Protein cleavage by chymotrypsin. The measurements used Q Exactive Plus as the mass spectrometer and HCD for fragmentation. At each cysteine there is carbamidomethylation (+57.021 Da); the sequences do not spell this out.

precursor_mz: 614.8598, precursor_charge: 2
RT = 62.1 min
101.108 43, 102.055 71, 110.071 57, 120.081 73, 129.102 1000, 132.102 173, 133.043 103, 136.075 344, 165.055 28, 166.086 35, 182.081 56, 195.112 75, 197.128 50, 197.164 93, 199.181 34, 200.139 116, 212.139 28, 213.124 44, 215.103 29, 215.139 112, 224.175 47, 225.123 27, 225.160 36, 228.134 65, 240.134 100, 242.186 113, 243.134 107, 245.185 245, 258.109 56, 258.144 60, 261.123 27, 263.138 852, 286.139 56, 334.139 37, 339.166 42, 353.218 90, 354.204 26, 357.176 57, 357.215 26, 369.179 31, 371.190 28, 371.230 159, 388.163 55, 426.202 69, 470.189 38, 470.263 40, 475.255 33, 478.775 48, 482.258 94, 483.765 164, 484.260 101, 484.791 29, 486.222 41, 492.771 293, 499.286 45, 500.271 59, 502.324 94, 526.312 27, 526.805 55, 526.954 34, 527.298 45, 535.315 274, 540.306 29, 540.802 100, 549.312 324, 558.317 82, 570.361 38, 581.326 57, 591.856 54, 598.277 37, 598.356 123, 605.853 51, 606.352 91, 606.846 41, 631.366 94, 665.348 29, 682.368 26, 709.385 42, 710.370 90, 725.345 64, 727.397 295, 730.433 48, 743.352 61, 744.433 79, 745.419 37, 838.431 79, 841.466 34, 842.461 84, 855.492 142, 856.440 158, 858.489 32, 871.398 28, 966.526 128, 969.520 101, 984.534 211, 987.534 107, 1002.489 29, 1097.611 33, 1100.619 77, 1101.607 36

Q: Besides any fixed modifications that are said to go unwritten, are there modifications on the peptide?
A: No, nothing to report.

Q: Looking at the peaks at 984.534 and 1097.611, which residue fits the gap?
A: Difference 113.077, in line with leucine or isoleucine (L/I) (residue mass 113.084).

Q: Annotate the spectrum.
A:
m/z 132.102: y1 +L
m/z 245.185: y2 +L
m/z 502.324: y4 +KE
m/z 631.366: y5 +E
m/z 730.433: y6 +V
m/z 858.489: y7 +Q
m/z 987.534: y8 +E
m/z 1100.619: y9 +L
m/z 242.186: b2 +KL
m/z 371.230: b3 +E
m/z 499.286: b4 +Q
m/z 598.356: b5 +V
m/z 727.397: b6 +E
m/z 855.492: b7 +K
m/z 984.534: b8 +E
m/z 492.771: b8++
m/z 1097.611: b9 +L
m/z 549.312: b9++
m/z 841.466: y7-NH3
m/z 969.520: y8-H2O
m/z 224.175: b2-H2O
m/z 225.160: b2-NH3
m/z 353.218: b3-H2O
m/z 354.204: b3-NH3
m/z 482.258: b4-NH3
m/z 581.326: b5-NH3
m/z 709.385: b6-H2O
m/z 710.370: b6-NH3
m/z 966.526: b8-H2O
m/z 483.765: b8-H2O++
m/z 484.260: b8-NH3++
m/z 540.306: b9-H2O++
m/z 540.802: b9-NH3++
m/z 101.108: a1
m/z 570.361: a5
m/z 605.853: prec-H2O++
m/z 606.352: prec-NH3++
m/z 200.139: int. QV-CO
m/z 215.139: int. LE-CO
m/z 225.123: int. LE-H2O
m/z 228.134: int. QV
m/z 240.134: int. EK-H2O
m/z 243.134: int. LE
m/z 258.109: int. EQ
m/z 258.144: int. EK
m/z 339.166: int. EQV-H2O
m/z 357.176: int. EQV
m/z 357.215: int. VEK
m/z 371.190: int. LEQ
m/z 470.263: int. LEQV
m/z 486.222: int. EQVE
m/z 500.271: int. EKEL
m/z 102.055: E immonium

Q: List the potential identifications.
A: KLEQVEKELL [0.99]

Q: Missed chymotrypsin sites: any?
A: 2 found, after L2 and L9.

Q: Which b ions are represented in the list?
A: b2, b3, b4, b5, b6, b7, b8 and b9.